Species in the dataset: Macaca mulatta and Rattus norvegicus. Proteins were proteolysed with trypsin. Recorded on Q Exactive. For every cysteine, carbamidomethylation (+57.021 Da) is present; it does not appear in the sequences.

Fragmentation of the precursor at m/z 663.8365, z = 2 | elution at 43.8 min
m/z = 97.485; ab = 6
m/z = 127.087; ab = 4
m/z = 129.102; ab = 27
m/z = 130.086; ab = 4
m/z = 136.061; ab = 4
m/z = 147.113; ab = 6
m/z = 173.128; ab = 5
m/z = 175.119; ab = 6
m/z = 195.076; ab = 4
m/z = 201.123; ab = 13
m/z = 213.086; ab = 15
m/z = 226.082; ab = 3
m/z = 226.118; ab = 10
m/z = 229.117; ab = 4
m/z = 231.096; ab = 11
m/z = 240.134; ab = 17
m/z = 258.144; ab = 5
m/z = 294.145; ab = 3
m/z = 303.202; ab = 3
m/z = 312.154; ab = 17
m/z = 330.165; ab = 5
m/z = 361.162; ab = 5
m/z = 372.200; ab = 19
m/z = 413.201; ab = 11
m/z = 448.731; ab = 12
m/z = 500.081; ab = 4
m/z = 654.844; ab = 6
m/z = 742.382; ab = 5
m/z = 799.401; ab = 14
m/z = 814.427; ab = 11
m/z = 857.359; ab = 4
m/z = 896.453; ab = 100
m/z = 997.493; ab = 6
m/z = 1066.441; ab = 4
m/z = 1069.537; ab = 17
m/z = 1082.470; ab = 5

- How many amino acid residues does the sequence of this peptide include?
  It has 12 residues.

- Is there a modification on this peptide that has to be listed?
  No modification to report.

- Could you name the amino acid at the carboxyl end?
  Residue: arginine (R).

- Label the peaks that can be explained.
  [(175.119, "y1 +R"), (742.382, "y6"), (799.401, "y7 +G"), (896.453, "y8 +P"), (448.731, "y8(2+)"), (997.493, "y9 +T"), (231.096, "b2 +ET"), (330.165, "b3 +V"), (213.086, "b2-18"), (312.154, "b3-18"), (413.201, "b4-18"), (173.128, "int TV-28"), (201.123, "int TV")]

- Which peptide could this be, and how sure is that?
  ETVTPGPNVQER 0.99